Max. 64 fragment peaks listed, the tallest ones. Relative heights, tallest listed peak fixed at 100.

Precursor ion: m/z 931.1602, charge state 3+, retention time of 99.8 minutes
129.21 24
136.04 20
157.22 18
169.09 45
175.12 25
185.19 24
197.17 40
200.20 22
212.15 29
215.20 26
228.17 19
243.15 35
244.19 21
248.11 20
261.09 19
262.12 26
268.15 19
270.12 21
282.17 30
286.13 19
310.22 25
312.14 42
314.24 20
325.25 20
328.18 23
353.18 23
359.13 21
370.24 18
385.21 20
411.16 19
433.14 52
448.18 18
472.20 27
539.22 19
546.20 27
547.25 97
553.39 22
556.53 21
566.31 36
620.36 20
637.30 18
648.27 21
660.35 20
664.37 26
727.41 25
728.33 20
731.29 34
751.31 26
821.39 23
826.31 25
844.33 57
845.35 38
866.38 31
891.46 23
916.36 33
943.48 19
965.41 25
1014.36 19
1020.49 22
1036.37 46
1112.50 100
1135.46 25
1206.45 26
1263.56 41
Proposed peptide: [Acetyl]-FAGDLGQLVAAQNPALAPVAGQIPSDTK [weak]
Neutral mass: 2790.459 Da
Annotation: 243.15 is b2-H2O, 248.11 is y2, 261.09 is b2, 433.14 is b4, 546.20 is b5, 547.25 is y5, 660.35 is y6, 731.29 is b7, 826.31 is b8-H2O, 844.33 is b8, 845.35 is y8, 916.36 is y9, 943.48 is b9, 1014.36 is b10, 1112.50 is y11, 1263.56 is b26-H2O^2

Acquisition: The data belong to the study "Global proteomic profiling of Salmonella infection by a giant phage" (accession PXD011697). The material is from Salmonella phage SPN3US. Recorded for this sample: material: cells; medium: M9CA medium with glucose. Enzymatic digestion was performed using trypsin. MS/MS acquired on Orbitrap Fusion Lumos. The fragment scans are low resolution (about ±0.5 m/z).